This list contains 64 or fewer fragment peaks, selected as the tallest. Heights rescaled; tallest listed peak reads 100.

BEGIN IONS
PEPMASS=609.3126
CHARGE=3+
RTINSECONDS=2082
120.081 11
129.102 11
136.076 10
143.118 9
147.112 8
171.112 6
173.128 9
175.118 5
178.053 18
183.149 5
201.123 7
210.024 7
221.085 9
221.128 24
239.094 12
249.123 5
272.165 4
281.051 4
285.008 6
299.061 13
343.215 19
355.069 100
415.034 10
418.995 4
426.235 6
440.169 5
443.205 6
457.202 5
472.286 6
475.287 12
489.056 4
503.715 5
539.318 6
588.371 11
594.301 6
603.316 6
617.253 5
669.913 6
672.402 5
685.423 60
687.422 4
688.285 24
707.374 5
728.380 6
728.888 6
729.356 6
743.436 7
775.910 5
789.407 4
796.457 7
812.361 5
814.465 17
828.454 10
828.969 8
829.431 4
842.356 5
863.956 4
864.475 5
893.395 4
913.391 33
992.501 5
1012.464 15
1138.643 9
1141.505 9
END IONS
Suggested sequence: TFC(cam)AHAPGAVEPLGSAIK
Reliability: 99%
Close rivals: none
Explained intensity: 49% | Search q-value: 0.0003 | Precursor neutral mass: 1824.916 Da | Order not shown by the fragments: T1-F2, C3-H5, P7-G8, G14-I17
Assigned peaks:
120.081,Imm-F
129.102,y1-H2O
143.118,int. AV-CO
147.112,y1
171.112,int. AV
201.123,y4-NH3^2
221.128,a2
249.123,b2
343.215,y7^2
426.235,int. PLGSA
440.169,int. C(cam)AHA
457.202,b9^2
475.287,y5
539.318,int. PLGSAI
588.371,y6
617.253,b5
685.423,y7
688.285,b6
789.407,y16^2
796.457,y8-H2O
814.465,y8
842.356,b8
913.391,b9
1012.464,b10
1138.643,y12
1141.505,b11

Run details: Peptides were produced with trypsin as the protease. How were the spectra acquired? On LTQ Orbitrap Elite, using HCD.